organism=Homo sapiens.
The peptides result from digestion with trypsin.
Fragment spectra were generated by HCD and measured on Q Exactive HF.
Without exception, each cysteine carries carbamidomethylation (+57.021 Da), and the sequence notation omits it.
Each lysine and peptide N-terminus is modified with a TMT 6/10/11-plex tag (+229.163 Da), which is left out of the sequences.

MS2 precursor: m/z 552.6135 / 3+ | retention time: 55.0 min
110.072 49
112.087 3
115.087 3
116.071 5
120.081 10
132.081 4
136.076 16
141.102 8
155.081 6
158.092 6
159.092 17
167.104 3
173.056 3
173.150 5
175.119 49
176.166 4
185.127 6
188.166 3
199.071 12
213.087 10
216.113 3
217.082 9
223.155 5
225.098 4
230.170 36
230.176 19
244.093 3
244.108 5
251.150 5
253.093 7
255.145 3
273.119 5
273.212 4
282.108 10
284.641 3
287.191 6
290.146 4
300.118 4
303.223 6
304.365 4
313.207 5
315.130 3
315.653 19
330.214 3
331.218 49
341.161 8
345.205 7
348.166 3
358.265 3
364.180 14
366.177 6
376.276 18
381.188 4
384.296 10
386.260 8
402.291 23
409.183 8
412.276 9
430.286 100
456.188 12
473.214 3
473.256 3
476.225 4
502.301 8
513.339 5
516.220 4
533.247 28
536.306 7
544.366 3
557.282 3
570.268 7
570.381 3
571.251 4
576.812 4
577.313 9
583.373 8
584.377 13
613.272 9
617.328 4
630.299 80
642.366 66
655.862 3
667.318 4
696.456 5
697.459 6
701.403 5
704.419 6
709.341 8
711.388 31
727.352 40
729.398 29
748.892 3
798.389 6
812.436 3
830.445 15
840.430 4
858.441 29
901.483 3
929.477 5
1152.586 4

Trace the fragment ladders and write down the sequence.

Neutral mass 1654.819 Da (precursor m/z 552.6135, 3+).

y ladder from the C-terminus, baseline water + proton = 19.018:
y1 175.119: +156.101 = R
y2 290.146: +115.027 = D
y3 476.225: +186.079 = W
y4 533.247: +57.022 = G
y5 630.299: +97.052 = P
y6 727.352: +97.053 = P
y7 798.389: +71.037 = A
Step from the last y ion to MH+: 857.44 = a gap, left open

Series: b; read from: N-terminus; start: a proton (1.007):
b1 331.218: +330.211 = T with the terminal +229.16
b2 430.286: +99.068 = V
b4 642.366: +212.080 = a gap that fits D + P (order open)
b5 729.398: +87.032 = S
b6 858.441: +129.043 = E
b7 929.477: +71.036 = A

These singly charged ions give only part of the sequence: TV[212.080 Da]SEAPPGWDR.

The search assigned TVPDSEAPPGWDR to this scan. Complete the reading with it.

The gap of 212.080 is PD, calculated 212.080.
Whole peptide: calculated 1654.815 Da, measured 1654.819.

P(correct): 0.99
Labelled peaks: 430.286 b2, 630.299 y5, 642.366 b4, 175.119 y1, 331.218 b1, 727.352 y6, 230.170 intact tag, 711.388 b5-H2O, 729.398 b5, 858.441 b6, 533.247 y4, 402.291 a2, 315.653 y5 2+, 159.092 W immonium, 830.445 a6, 364.180 y6 2+, 199.071 internal SE-H2O, 456.188 internal PGWD, 213.087 internal PD, 282.108 internal PDS-H2O, 217.082 internal SE, 412.276 b2-H2O, 613.272 y5-NH3, 709.341 y6-H2O, 341.161 internal PGW, 158.092 y1-NH3, 303.223 a1, 155.081 internal PG, 798.389 y7, 273.119 y2-NH3, 929.477 b7, 244.108 internal GW, 701.403 a5, 476.225 y3, 516.220 y4-NH3, 300.118 internal PDS, 290.146 y2, 840.430 b6-H2O, 216.113 internal GW-CO, 112.087 R-NH3 immonium, 901.483 a7